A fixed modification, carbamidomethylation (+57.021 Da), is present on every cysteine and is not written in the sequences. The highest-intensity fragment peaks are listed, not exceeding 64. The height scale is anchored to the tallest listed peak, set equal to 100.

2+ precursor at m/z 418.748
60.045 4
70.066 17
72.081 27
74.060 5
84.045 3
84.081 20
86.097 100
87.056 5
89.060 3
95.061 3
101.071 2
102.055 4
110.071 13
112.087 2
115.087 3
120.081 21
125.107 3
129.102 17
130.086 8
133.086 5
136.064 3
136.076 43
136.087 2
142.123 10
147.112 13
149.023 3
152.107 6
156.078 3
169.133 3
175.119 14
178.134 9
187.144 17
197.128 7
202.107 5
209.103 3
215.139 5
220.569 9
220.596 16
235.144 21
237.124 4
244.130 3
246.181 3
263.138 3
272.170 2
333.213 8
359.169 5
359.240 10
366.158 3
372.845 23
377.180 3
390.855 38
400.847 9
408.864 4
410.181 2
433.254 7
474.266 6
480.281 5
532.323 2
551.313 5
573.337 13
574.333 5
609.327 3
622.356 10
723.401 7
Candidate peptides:
#1 LTAAFSVK (confidence 99%)
Modified residues: none; Elemental formula: C39H65N9O11; Theoretical neutral mass: 835.4804 Da; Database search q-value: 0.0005; Species: Plasmodium falciparum
Fragment matches:
- imm. L/I, 86.10
- imm. V, 72.08
- imm. F, 120.08
- imm. K-NH3, 84.08
- y1-H2O, 129.10
- a2, 187.14
- y1, 147.11
- y6, 622.36
- y1-NH3, 130.09
- y3, 333.21
- y7, 723.40
- b2-H2O, 197.13
- imm. T, 74.06
- b2, 215.14
- y5, 551.31
- y4, 480.28
- imm. S, 60.05
- int TAA, 244.13
- y2, 246.18
- int AAFS, 377.18

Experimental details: Sample from Plasmodium falciparum 3D7. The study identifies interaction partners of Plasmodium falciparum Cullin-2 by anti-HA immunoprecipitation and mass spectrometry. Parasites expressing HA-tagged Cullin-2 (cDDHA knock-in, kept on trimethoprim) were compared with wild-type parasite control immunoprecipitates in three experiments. Sample details: material: asexual blood-stage parasites (saponin-isolated); genotype: PfCullin-2-cDDHA knock-in (HA-tagged); treatment: bait PfCullin-2-HA; extract: anti-HA immunoprecipitate. Protein cleavage by trypsin. Fragmentation: HCD; instrument: Q Exactive HF.